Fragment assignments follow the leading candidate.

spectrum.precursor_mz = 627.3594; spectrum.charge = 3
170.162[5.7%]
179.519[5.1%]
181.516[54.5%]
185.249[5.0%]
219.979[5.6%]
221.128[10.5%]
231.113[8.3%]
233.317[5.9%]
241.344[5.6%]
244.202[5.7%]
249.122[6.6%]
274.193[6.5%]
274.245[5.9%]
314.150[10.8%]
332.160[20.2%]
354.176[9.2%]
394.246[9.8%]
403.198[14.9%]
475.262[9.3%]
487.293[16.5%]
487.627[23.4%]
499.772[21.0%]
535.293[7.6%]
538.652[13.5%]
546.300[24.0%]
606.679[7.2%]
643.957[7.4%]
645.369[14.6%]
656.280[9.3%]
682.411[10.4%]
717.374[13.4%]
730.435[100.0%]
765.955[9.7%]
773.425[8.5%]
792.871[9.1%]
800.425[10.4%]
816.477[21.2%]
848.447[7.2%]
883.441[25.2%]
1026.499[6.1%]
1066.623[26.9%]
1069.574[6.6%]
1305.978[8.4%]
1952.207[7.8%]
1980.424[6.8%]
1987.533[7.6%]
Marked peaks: {"1066.623": "y10", "730.435": "y14^2", "765.955": "y15^2 +A", "816.477": "y16^2 +T", "249.122": "b2 +FT", "231.113": "b2-18", "332.160": "b3-18", "403.198": "b4-18", "221.128": "a2", "394.246": "internal PPAK"}
Sequences that fit:
1. FTTAPPAKPPLNNGTLIK (60%)

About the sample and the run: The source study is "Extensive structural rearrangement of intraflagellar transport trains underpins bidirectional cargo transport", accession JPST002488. Source species: Chlamydomonas reinhardtii. Sample conditions: strain: CC-4422 (dhc1b-3, mt+); genotype: dhc1b-3 temperature-sensitive dynein-2 heavy chain mutant; material: cilia; treatment: 34 °C for 10 hours, in situ DSSO cross-linking; medium: Tris-acetate-phosphate (TAP); extract: DSSO cross-linked peptides, size exclusion chromatography fraction; fraction: SEC C4. Proteins were cut into peptides with trypsin. Run on Orbitrap Eclipse.